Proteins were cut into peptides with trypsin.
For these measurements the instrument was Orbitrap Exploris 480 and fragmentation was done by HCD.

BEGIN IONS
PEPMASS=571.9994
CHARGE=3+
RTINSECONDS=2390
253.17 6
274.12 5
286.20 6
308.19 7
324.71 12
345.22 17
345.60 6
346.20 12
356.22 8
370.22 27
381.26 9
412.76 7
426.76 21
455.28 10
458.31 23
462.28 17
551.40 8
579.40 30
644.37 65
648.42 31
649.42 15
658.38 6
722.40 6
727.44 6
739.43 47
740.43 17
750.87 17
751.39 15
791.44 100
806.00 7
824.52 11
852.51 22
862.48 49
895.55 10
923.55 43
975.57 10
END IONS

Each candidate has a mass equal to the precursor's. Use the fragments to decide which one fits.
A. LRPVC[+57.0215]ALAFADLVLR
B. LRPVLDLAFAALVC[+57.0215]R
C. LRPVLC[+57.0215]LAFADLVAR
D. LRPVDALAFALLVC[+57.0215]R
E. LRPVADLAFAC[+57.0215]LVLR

LRPVLC[+57.0215]LAFADLVAR, candidate C. Looking at matched b and y ions, we get 0 for A, 1 for B, 13 for C, 0 for D and 0 for E.

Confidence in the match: high
Peak annotations: 274.12 [internal LC[+57.0215]], 345.22 [y3+], 370.22 [b6++], 426.76 [b7++], 458.31 [y4+], 462.28 [b8++], 551.40 [a5+], 579.40 [b5+], 644.37 [y6+], 722.40 [b6-NH3+], 739.43 [b6+], 791.44 [y7+], 824.52 [a7+], 852.51 [b7+], 862.48 [y8+], 895.55 [a8+], 923.55 [b8+], 975.57 [y9+]